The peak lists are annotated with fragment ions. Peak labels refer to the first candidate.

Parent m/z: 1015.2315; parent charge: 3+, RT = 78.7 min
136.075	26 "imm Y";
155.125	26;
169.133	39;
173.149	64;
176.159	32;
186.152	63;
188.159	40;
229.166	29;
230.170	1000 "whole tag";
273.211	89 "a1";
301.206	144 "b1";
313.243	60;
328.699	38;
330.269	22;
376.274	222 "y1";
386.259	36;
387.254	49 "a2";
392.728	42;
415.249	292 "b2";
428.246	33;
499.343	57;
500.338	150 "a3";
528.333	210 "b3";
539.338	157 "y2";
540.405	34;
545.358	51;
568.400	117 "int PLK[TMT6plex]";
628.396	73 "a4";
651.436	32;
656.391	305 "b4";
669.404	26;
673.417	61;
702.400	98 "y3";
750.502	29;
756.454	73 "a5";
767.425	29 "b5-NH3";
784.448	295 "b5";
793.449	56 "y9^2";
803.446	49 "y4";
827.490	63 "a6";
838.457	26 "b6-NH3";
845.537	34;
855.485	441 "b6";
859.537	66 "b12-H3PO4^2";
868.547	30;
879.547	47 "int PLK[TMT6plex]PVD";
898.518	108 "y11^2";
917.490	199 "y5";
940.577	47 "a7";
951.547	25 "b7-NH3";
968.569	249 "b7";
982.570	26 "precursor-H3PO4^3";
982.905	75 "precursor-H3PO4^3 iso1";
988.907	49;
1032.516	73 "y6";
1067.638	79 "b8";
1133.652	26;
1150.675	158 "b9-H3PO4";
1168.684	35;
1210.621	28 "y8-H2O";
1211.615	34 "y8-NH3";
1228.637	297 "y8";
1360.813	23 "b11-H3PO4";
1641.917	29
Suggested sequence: [TMT6plex]-ANLQQAIVT[Phospho]PLK[TMT6plex]PVDNTYYK[TMT6plex]
Estimated confidence: near certain
Formula: C128[13C]12H227N29[15N]3O40P
Monoisotopic mass: 3042.6764 Da
Error: -1.2 ppm
Bond coverage: 17 of 19
Source protein: Targeting protein for Xklp2 (TPX2, Q9ULW0)
Residues: 64-83

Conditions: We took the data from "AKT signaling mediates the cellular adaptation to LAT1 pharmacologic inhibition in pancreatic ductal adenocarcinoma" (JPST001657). Biological source: Homo sapiens. Proteins were proteolysed with trypsin. The instrument was Q Exactive.